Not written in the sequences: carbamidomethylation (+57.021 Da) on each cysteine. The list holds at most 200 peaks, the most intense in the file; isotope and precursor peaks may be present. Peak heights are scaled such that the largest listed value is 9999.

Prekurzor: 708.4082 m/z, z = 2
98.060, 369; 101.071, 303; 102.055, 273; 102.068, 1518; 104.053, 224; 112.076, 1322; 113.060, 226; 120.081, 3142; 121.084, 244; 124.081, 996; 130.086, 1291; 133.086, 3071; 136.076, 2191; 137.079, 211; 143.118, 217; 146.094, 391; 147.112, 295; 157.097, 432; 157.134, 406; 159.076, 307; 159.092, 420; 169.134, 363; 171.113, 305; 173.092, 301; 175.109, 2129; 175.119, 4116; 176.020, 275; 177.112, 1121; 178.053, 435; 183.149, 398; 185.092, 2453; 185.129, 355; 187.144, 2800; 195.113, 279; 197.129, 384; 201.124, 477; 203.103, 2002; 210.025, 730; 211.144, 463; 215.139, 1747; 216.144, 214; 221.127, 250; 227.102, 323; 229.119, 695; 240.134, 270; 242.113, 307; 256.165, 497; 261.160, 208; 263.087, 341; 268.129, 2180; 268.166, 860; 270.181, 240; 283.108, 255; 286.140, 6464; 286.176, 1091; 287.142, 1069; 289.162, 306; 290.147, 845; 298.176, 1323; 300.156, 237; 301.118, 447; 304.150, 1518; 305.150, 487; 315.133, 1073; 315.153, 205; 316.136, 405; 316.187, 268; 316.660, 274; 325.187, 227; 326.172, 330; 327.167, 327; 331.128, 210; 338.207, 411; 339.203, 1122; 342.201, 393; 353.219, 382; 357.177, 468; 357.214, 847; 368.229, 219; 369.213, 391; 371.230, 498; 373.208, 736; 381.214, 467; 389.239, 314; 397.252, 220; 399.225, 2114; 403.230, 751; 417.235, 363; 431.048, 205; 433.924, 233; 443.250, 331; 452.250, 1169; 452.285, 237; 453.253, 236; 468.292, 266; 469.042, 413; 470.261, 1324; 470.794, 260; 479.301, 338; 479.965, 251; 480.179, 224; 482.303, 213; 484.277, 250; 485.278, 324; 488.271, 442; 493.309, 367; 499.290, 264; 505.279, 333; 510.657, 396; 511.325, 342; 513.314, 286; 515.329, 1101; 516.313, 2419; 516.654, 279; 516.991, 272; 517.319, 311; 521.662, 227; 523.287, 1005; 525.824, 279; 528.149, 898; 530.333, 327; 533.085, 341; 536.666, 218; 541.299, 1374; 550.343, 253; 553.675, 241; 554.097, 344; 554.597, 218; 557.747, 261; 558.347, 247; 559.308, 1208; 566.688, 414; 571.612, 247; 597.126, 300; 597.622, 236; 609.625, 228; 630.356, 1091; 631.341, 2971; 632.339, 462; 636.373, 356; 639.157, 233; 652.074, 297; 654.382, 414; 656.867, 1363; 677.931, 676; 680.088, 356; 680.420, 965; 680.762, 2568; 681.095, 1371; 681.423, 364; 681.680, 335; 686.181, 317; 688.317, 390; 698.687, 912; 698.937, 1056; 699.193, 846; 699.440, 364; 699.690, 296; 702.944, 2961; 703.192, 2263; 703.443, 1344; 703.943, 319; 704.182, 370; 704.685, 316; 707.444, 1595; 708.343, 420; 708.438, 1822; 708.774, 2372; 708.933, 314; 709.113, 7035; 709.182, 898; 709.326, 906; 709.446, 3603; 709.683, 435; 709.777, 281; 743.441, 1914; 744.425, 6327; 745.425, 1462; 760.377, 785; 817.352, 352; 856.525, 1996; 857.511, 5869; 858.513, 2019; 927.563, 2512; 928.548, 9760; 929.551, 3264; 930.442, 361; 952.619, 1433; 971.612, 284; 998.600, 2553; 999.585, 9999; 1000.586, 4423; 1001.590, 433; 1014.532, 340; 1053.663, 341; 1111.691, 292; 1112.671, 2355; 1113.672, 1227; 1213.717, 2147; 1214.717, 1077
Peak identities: [(175.12, "y1"), (290.15, "y2"), (403.23, "y3"), (516.31, "y4"), (631.34, "y5"), (744.43, "y6"), (857.51, "y7"), (928.55, "y8"), (999.59, "y9"), (1112.67, "y10"), (1213.72, "y11"), (203.10, "b2"), (304.15, "b3"), (417.24, "b4"), (488.27, "b5"), (559.31, "b6"), (499.29, "y4-NH3"), (185.09, "b2-H2O"), (286.14, "b3-H2O"), (399.23, "b4-H2O"), (470.26, "b5-H2O"), (541.30, "b6-H2O"), (654.38, "b7-H2O"), (175.11, "a2"), (389.24, "a4"), (157.13, "int(LA-CO)"), (185.13, "int(LA)"), (187.14, "int(TL-CO)"), (197.13, "int(TL-H2O)"), (201.12, "int(LD-CO)"), (215.14, "int(TL)"), (229.12, "int(LD)"), (256.17, "int(LAA)"), (268.17, "int(TLA-H2O)"), (286.18, "int(TLA)"), (298.18, "int(TTL-H2O)"), (316.19, "int(TTL)"), (342.20, "int(ILD)"), (357.21, "int(TLAA)"), (216.14, "int(TL) 13C"), (287.14, "b3-H2O 13C"), (517.32, "y4 13C"), (632.34, "y5 13C"), (745.43, "y6 13C"), (858.51, "y7 13C"), (929.55, "y8 13C"), (1000.59, "y9 13C"), (1001.59, "y9 13C2"), (1113.67, "y10 13C"), (1214.72, "y11 13C")]
Call: TTTLAAILDLIN[+0.9840]R
Confidence: high, 99%
Mods: deamidation on N12 | Molecular formula: C62H110N16O21 | Monoisotopic mass: 1414.8031 Da | Error: -0.9 ppm | Matched intensity: 48% | Bond coverage: 11 of 12 | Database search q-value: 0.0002 | Protein's organism: Synechocystis sp. | Observed mass: 1414.802 Da | Order not shown by the fragments: none

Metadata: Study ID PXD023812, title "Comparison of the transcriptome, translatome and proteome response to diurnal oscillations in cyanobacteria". Sample: Synechocystis sp. PCC 6803 substr. GT-I. Conditions of this sample: strain: PCC 6803 substrain GT-I; material: cells; medium: BG-11; setting: turbidostat photobioreactor, artificial day-night light regime, 7% CO2. The protease here was trypsin. How were the spectra acquired? On Q Exactive HF, using HCD.